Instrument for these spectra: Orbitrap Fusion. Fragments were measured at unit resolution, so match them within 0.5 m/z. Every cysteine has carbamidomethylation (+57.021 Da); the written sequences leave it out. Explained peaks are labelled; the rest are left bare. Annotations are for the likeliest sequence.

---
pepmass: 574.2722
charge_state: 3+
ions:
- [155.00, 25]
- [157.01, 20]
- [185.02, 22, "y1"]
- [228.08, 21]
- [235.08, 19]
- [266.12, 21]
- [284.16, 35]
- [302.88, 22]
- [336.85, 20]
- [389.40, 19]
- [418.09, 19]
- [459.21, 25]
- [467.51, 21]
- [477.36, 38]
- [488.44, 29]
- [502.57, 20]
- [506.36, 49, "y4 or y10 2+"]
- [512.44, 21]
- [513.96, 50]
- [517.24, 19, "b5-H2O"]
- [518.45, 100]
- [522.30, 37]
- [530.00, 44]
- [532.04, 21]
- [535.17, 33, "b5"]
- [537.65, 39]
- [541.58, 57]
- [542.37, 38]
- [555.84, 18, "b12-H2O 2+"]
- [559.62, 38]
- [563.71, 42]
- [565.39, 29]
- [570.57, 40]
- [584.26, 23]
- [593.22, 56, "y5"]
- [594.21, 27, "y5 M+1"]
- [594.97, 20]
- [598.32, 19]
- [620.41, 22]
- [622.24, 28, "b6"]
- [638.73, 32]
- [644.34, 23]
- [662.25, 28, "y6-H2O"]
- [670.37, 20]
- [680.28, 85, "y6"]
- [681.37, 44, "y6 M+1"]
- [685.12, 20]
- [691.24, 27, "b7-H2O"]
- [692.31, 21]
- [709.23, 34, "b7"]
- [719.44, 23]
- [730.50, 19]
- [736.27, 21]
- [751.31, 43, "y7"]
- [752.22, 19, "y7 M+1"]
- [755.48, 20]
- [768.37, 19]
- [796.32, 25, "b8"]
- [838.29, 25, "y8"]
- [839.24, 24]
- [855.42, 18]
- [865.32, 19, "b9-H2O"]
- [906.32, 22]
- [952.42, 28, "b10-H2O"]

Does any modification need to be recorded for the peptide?
Yes, namely a heavy SILAC label on R1 and a heavy SILAC label on R17.

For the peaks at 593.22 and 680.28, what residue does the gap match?
Difference 87.06, in line with serine (S) (residue mass 87.03).

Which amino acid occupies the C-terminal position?
That is arginine (R).

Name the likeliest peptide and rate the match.
1) R(+10.01)PPSSSSSSSASSYTGR(+10.01) (prob. 99%)

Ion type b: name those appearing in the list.
b5, b6, b7 and b8.

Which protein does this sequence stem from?
Serine/threonine-protein kinase D2 (PRKD2, Q9BZL6), residues 233 to 249.